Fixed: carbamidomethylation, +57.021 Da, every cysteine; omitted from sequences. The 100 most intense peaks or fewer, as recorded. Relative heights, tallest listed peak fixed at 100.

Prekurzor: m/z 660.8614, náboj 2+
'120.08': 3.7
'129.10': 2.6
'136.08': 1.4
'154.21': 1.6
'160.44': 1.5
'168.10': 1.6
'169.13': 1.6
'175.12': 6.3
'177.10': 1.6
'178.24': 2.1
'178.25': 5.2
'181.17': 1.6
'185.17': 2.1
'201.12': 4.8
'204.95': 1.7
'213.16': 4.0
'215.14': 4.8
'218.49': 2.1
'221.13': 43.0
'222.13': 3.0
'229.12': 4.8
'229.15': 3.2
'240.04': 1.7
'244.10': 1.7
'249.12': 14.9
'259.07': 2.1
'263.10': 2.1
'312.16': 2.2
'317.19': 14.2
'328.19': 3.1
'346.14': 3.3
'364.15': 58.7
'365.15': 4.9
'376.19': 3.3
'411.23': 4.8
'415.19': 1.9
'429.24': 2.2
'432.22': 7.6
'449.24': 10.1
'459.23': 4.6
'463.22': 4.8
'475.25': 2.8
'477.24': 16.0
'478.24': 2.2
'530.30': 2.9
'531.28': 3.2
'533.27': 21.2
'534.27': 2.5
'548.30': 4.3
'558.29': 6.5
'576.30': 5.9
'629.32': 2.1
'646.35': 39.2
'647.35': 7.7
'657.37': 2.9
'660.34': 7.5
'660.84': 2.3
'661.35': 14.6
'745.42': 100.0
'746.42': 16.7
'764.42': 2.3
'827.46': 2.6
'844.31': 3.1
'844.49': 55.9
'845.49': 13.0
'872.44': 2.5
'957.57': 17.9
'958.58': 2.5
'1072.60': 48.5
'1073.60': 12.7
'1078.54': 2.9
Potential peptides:
1) TFDLVVLTDAAR, 99%
Modifications: none
Error: -0.2 ppm
Share of listed intensity explained: 86%
Cleavages seen: 9 of 11
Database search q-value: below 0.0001
Source protein: E1 ubiquitin-activating enzyme (uba-1, Q27481)
Species: Caenorhabditis elegans
Measured neutral mass: 1319.708 Da
Residues the ladder does not order: T1-F2
Peaks accounted for:
120.08	imm(F)
175.12	y1
185.17	internal-LV-CO
201.12	internal-DL-CO
213.16	internal-LV
215.14	internal-LT
221.13	a2
222.13	a2 iso1
229.12	internal-DL
249.12	b2
263.10	internal-FD
317.19	y3
328.19	internal-DLV
346.14	b3-H2O
364.15	b3
365.15	b3 iso1
376.19	internal-FDL
415.19	y4-NH3
432.22	y4
449.24	a4
459.23	b4-H2O
477.24	b4
478.24	b4 iso1
533.27	y5
534.27	y5 iso1
548.30	a5
558.29	b5-H2O
576.30	b5
629.32	y6-NH3
646.35	y6
647.35	y6 iso1
657.37	b6-H2O
745.42	y7
746.42	y7 iso1
827.46	y8-NH3
844.49	y8
845.49	y8 iso1
957.57	y9
958.58	y9 iso1
1072.60	y10
1073.60	y10 iso1

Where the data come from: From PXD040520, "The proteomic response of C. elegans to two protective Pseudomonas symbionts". Taxonomy: Caenorhabditis elegans. Conditions of this sample: material: whole body; genotype: wild type; treatment: Escherichia coli OP50 (control); time: 12 h post L4 (young adult); medium: peptone-free medium plates. Digestion: trypsin. Acquired on Orbitrap Fusion Lumos with HCD.